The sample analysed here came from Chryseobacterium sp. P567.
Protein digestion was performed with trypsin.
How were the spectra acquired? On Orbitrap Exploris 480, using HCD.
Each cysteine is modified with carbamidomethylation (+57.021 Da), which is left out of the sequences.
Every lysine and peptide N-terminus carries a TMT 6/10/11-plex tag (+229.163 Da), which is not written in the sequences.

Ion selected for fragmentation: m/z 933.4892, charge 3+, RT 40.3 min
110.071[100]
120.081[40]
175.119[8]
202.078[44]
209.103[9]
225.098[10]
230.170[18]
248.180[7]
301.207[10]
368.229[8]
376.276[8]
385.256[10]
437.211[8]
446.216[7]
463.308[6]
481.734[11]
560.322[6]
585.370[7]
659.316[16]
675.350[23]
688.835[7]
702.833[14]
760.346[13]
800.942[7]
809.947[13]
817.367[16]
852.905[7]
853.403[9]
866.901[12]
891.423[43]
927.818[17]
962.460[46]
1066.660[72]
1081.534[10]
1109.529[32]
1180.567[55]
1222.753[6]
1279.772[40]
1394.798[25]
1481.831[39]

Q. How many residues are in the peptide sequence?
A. It contains 26 residues.

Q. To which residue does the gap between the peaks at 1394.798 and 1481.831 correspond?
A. That is a gap of 87.033, so it matches serine (S) (residue mass 87.032).

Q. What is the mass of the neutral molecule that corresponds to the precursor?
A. Evaluating 3 × (m/z − 1.00728) gives 2797.446 Da.

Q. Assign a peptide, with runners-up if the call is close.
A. ATGTDTDAFAHSN[Deamidated]GGVPSALISLPLR, firm, 99%

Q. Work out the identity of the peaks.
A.
- 110.071: H immonium
- 120.081: F immonium
- 175.119: y1
- 209.103: internal AH
- 225.098: internal HS
- 230.170: intact tag
- 301.207: b1
- 368.229: y3-NH3
- 385.256: y3
- 560.322: b4
- 585.370: y5
- 659.316: b11 2+
- 675.350: b5
- 702.833: b12 2+
- 760.346: b13 2+
- 800.942: y16-H2O 2+
- 809.947: y16 2+
- 817.367: b15 2+
- 866.901: b16 2+
- 891.423: b7
- 927.818: precursor-NH3 3+
- 962.460: b8
- 1066.660: y10
- 1081.534: a9
- 1109.529: b9
- 1180.567: b10
- 1222.753: y12
- 1279.772: y13
- 1394.798: y14
- 1481.831: y15

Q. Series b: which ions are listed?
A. b1, b4, b5, b7, b8, b9, b10, b11, b12, b13, b15 and b16.

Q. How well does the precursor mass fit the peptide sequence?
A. Calculated m/z: 933.4889; error: +0.3 ppm.

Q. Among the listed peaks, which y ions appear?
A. y1, y3, y5, y10, y12, y13, y14, y15 and y16.